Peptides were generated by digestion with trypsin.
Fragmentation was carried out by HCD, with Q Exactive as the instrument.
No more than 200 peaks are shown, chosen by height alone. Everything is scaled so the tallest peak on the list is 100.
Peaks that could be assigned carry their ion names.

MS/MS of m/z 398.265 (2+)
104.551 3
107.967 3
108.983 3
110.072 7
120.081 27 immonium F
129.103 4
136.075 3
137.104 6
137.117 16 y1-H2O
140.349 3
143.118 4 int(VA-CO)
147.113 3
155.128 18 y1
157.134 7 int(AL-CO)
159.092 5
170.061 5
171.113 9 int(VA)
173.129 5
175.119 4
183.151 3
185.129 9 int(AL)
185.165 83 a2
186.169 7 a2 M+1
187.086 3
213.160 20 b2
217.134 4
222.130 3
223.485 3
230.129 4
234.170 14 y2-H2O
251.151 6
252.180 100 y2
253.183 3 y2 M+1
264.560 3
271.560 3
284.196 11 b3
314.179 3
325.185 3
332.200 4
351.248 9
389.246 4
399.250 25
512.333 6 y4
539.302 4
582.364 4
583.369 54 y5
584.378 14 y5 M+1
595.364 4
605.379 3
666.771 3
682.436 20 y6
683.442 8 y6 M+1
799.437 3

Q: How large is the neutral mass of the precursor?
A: It is 794.515 Da, since (m/z − 1.00728) × 2 gives that value.

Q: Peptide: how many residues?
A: The peptide has 7 residues.

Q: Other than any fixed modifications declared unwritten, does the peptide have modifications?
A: Yes, modified as follows: a heavy SILAC label on K7.

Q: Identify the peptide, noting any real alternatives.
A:
1. IVALFPK[+8.0142] - secure, 99%

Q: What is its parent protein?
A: Glycogen phosphorylase, liver form (PYGL, P06737), residues 415 to 421.

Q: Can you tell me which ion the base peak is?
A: Ion: y2. m/z: 252.180. Corresponds to the last 2 residues (PK), charge 1+.

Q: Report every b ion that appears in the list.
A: b2 and b3.